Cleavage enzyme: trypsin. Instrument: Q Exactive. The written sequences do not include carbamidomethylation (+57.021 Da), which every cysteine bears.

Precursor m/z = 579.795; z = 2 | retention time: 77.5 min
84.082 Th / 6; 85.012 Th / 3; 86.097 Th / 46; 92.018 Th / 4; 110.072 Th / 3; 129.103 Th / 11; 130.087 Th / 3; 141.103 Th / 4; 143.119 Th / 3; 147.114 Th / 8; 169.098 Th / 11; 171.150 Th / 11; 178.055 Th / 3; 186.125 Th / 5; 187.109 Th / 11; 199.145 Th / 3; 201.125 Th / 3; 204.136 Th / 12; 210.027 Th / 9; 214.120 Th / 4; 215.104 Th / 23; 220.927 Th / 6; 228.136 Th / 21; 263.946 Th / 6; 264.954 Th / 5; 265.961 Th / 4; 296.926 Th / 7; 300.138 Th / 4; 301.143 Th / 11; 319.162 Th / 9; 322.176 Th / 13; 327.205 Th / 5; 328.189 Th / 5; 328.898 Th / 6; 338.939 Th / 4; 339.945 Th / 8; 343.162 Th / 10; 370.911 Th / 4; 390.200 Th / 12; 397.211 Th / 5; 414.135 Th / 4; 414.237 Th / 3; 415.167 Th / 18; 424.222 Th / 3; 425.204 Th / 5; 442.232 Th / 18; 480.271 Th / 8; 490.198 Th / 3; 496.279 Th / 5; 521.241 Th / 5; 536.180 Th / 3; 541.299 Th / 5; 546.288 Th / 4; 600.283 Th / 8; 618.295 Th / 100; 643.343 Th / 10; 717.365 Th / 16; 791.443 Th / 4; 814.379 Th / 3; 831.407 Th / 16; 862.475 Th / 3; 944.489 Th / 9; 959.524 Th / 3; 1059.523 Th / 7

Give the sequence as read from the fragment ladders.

Precursor at m/z 579.795 and 2+, hence neutral mass 1157.575 Da.

From a start of water plus a proton (19.018), the y ions read from the C-terminal end:
y1 147.114: +128.096 = K
y2 204.136: +57.022 = G
y3 319.162: +115.026 = D
y4 390.200: +71.038 = A
y5 521.241: +131.041 = M
y6 618.295: +97.054 = P
y7 717.365: +99.070 = V
y8 831.407: +114.042 = N
y9 944.489: +113.082 = L/I
y10 1059.523: +115.034 = D
What is left from the last y ion to MH+: 99.06 = V

Reading from the N-terminal end, the b series starts at a proton (1.007):
b2 215.104: +214.097 = possibly D + V (order not shown)
b3 328.189: +113.085 = L/I
b4 442.232: +114.043 = N
b5 541.299: +99.067 = V

So the match is VDLNVPMADGK, and its mass works out to 1157.575 Da. Telling L from I takes more than these masses.

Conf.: 0.99
Identified fragments: Imm-K-NH3 84.082, Imm-L/I 86.097, y1-H2O 129.103, y1-NH3 130.087, y1 147.114, y2-H2O 186.125, a2 187.109, y2 204.136, int NV 214.120, b2 215.104, int LN 228.136, int PMA 300.138, y3 319.162, int LNV 327.205, b3 328.189, int DLN 343.162, y4 390.200, a4 414.237, int PMAD 415.167, b4-H2O 424.222, b4-NH3 425.204, b4 442.232, y5 521.241, b5 541.299, y6-H2O 600.283, y6 618.295, y7 717.365, y8-NH3 814.379, y8 831.407, y9 944.489, y10 1059.523